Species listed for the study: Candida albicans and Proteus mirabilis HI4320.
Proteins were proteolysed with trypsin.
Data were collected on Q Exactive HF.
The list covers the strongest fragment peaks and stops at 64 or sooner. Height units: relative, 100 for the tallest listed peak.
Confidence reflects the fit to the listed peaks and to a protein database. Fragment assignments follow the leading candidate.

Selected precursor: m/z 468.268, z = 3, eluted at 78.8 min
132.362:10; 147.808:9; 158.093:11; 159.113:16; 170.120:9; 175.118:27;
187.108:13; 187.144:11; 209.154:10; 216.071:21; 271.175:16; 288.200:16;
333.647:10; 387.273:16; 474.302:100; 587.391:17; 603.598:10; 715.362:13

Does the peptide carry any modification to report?
Negative.

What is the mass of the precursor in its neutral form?
1401.782 Da, found by subtracting 1.00728 from the m/z and multiplying the difference by 3.

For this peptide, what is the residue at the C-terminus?
Arginine, symbol R.

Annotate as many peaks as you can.
158.093: y1-NH3, 159.113: int SV-CO, 175.118: y1, 187.108: int SV, 271.175: y2-NH3, 288.200: y2, 387.273: y3, 474.302: y4, 587.391: y5, 715.362: b7

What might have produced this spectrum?
#1 KGETLADTISVLR (confidence 99%)

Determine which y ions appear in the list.
y1, y2, y3, y4 and y5.

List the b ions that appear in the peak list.
b7.

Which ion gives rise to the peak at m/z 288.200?
m/z 288.200 = y2; the last 2 residues (LR), charge 1+.